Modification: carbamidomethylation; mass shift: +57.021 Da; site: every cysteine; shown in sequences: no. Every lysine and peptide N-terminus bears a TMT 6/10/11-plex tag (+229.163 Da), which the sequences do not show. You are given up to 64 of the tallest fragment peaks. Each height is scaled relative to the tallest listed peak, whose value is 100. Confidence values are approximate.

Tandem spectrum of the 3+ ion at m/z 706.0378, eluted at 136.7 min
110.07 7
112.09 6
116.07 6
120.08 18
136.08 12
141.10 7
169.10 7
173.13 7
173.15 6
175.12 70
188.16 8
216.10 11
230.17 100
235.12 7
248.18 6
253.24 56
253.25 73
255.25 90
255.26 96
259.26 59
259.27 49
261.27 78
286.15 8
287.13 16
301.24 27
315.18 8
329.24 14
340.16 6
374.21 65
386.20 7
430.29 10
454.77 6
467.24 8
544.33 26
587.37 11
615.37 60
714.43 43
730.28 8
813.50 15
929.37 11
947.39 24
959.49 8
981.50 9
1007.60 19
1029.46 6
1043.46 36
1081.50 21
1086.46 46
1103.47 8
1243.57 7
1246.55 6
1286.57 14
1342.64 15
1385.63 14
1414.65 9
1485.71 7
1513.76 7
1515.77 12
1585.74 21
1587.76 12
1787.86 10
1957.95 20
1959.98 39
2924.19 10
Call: VTNAVVTVPAYFNDAQR, carrying a sodium ion in place of a proton (+21.982 Da) at an undetermined site
Confidence in the match: 90%
Fragment annotation: 112.09 (immonium R-NH3), 120.08 (immonium F), 136.08 (immonium Y), 175.12 (y1), 230.17 (tag ion), 286.15 (y2-NH3), 287.13 (int(TNA)), 301.24 (a1), 329.24 (b1), 374.21 (y3), 386.20 (int(TNAV)), 430.29 (b2), 544.33 (b3), 587.37 (a4), 615.37 (b4), 714.43 (b5), 730.28 (int(PAYFND(na))), 813.50 (b6), 1086.46 (y9-NH3), 1286.57 (y11-NH3), 1787.86 (y16)

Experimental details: Taxonomy: Mytilus galloprovincialis. Experimental condition: material: oocytes; multiplexed conditions: seawater control, DMSO 1.5 M, ethylene glycol 1.5 M, each cryoprotectant with flash freezing or monitored slow freezing; fraction: 5. Proteins were cut into peptides with trypsin. Spectra from LTQ Orbitrap Elite.